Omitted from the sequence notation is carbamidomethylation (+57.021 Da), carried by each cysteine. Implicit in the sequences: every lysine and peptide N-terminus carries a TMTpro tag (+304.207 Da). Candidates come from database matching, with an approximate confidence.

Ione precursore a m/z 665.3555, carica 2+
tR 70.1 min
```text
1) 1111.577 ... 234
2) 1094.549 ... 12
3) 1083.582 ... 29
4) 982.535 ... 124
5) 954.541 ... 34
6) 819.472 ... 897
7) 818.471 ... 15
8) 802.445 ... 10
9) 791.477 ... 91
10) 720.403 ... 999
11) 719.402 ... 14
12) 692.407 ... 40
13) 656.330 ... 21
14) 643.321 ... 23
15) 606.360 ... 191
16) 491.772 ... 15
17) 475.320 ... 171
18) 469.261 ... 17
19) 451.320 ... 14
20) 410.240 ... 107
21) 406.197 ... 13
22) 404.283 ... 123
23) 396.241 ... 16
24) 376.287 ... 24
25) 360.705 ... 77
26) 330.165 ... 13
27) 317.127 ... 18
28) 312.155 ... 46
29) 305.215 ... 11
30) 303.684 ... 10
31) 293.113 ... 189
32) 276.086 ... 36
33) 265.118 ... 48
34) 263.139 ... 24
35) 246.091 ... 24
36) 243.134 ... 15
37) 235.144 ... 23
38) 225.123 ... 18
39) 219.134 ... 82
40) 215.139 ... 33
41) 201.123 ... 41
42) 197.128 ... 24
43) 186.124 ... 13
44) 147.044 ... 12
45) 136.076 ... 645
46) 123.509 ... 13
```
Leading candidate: VAMNVYELS (secure)
Theoretical neutral mass: 1328.6971 Da
Error: -0.5 ppm
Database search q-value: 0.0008
Protein: Nck-associated protein 1 (Nckap1, P28660)
Taxon: Mus musculus
Identified fragments:
219.13: y2
404.28: b1
475.32: b2
606.36: b3
720.40: b4
819.47: b5
982.54: b6
1111.58: b7
201.12: y2-H2O
330.17: y3-H2O
802.45: b5-NH3
1094.55: b7-NH3
376.29: a1
692.41: a4
791.48: a5
954.54: a6
1083.58: a7
215.14: internal-EL-CO
225.12: internal-EL-H2O
235.14: internal-VY-CO
243.13: internal-EL
246.09: internal-MN
263.14: internal-VY
265.12: internal-YE-CO
293.11: internal-YE
317.13: internal-AMN
406.20: internal-YEL
136.08: imm(Y)
305.22: tag ion

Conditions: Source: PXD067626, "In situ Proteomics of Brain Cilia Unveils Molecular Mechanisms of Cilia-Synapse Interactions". The biological material was derived from Mus musculus. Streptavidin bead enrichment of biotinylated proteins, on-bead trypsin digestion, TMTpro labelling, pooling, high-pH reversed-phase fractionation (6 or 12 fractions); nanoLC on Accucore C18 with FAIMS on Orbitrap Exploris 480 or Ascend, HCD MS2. Conditions of this sample: extract: streptavidin-enriched biotinylated proteins; fraction: fraction 4. The protease used was trypsin. Fragmented by HCD.